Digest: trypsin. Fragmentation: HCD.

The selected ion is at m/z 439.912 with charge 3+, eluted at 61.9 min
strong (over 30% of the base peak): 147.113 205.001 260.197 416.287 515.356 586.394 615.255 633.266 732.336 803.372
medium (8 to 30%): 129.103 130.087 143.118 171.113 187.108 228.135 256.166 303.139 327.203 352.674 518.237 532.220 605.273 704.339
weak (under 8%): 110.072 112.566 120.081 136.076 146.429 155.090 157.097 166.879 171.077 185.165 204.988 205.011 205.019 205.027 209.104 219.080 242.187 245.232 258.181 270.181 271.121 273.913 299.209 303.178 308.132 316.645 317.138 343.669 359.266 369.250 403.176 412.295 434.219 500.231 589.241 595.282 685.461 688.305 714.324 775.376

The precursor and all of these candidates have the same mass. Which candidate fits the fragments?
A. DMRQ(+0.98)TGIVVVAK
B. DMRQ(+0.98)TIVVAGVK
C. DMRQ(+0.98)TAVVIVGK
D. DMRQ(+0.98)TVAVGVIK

D.

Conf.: 99%
Annotation: 416.29 y_4 | 586.39 y_6 | 633.27 b_5 | 803.37 b_7 | 515.36 y_5 | 732.34 b_6 | 260.20 y_2 | 615.26 b_5-H2O | 147.11 y_1 | 129.10 y_1-H2O | 605.27 a_5 | 143.12 internal VA-CO | 704.34 a_6 | 171.11 internal VA | 130.09 y_1-NH3 | 327.20 internal VAVG | 532.22 b_4 | 256.17 internal VGV | 228.14 internal AVG | 518.24 internal MRQ(+0.98)T | 775.38 a_7 | 714.32 b_6-H2O | 685.46 y_7 | 308.13 b_5-H2O(2+) | 403.18 b_3 | 219.08 a_2 | 270.18 internal VAV | 242.19 y_2-H2O | 317.14 b_5(2+) | 157.10 internal VG | 359.27 y_3 | 369.25 internal VGVI | 258.18 y_5(2+)